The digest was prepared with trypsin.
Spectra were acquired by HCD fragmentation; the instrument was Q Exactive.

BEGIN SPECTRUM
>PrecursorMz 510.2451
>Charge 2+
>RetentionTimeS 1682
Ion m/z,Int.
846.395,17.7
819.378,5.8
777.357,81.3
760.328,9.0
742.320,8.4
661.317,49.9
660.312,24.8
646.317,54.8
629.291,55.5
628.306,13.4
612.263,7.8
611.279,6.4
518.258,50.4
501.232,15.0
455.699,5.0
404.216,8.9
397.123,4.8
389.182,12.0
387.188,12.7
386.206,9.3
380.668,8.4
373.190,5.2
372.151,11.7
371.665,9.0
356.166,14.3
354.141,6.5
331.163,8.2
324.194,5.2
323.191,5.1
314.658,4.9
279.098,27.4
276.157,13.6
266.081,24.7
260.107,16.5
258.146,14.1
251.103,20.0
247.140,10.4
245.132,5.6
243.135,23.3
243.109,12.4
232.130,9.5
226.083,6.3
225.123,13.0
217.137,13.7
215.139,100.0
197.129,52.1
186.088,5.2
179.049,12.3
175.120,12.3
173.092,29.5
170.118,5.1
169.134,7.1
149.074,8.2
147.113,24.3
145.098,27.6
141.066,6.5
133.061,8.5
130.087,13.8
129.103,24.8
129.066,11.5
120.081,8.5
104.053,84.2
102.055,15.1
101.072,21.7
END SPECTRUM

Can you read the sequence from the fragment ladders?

The neutral mass is 1018.476 Da for the 2+ precursor at m/z 510.2451.

y ladder as read from the C-terminus, with water plus a proton (19.018) as the base:
y1 147.113: +128.095 = K
y2 276.157: +129.044 = E
y3 404.216: +128.059 = Q
y4 518.258: +114.042 = N
y5 646.317: +128.059 = Q
y6 777.357: +131.040 = M
MH+ - last y ion: 242.13 = a gap that fits E + L/I, or K + N (order open)

Together the steps give [242.13]MQNQEK, with each open stretch written as its mass.

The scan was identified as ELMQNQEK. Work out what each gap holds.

Gap 242.13 -> EL (242.127)
The peptide's calculated mass is 1018.475 Da.

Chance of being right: 99%
Ions assigned: imm. Q 101.07; a1 102.06; imm. M 104.05; y1-H2O 129.10; y1-NH3 130.09; y1 147.11; a2 215.14; internal-LM-CO 217.14; b2-H2O 225.12; internal-QN 243.11; b2 243.14; internal-LM 245.13; y2-H2O 258.15; internal-MQ 260.11; y2 276.16; y5-H2O++ 314.66; internal-NQE-H2O 354.14; b3-H2O 356.17; internal-NQE 372.15; internal-LMQ 373.19; y6-NH3++ 380.67; y3-H2O 386.21; y3-NH3 387.19; y6++ 389.18; y3 404.22; y4 518.26; y5-H2O 628.31; y5-NH3 629.29; y5 646.32; y6-NH3 760.33; y6 777.36